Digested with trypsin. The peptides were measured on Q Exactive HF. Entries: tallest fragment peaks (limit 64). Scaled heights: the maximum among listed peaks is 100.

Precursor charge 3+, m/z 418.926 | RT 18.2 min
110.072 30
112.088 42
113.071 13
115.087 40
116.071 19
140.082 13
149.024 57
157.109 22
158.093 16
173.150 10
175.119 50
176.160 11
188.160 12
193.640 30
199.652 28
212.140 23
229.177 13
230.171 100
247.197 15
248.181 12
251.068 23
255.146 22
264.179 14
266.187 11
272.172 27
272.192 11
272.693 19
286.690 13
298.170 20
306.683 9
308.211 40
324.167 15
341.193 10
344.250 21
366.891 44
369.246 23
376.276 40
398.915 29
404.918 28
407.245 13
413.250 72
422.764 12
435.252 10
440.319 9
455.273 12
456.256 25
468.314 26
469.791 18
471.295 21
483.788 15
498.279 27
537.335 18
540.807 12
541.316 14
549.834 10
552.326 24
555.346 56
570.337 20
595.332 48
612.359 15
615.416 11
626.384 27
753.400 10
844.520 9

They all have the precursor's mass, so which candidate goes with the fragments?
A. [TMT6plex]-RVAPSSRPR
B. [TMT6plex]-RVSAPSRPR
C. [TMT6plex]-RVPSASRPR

Option B.

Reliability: firm
Fragment ions: 175.119: y1, 272.172: y2, 612.359: y5, 306.683: y5(2+), 435.252: y8(2+), 193.640: b1(2+), 286.690: b3(2+), 157.109: y1-H2O, 158.093: y1-NH3, 255.146: y2-NH3, 498.279: y4-NH3, 595.332: y5-NH3, 298.170: y5-NH3(2+), 753.400: y7-NH3, 468.314: b2-NH3, 555.346: b3-NH3, 626.384: b4-NH3, 483.788: b7-NH3(2+), 413.250: precursor-NH3(3+), 341.193: int. PSR, 112.088: imm R-NH3, 230.171: cleaved tag